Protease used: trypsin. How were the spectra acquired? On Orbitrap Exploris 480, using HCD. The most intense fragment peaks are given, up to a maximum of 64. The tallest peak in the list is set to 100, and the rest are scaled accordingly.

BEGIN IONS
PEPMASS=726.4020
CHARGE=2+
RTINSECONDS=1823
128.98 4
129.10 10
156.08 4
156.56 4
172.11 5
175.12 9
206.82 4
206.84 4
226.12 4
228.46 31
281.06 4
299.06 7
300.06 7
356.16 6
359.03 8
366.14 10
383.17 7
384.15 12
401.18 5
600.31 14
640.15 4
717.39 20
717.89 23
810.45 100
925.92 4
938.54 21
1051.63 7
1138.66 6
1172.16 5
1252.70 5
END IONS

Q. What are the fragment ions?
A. 175.12 y1 +R, 600.31 y6, 810.45 y8 +PL, 938.54 y9 +K, 1051.63 y10 +L, 1138.66 y11 +S, 1252.70 y12 +N, 401.18 b4, 383.17 b4-H2O, 384.15 b4-NH3, 172.11 a2, 717.39 p-H2O 2+, 717.89 p-NH3 2+

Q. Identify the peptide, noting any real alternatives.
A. QANSLKPLPGEAAR - 99%

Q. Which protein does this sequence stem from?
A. BTB/POZ domain-containing protein KCTD18 (KCTD18, Q6PI47), residues 399 to 412.

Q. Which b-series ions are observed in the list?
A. b4.

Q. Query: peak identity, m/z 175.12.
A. You are looking at y1 at m/z 175.12, which corresponds to the last residue (R), charge 1+.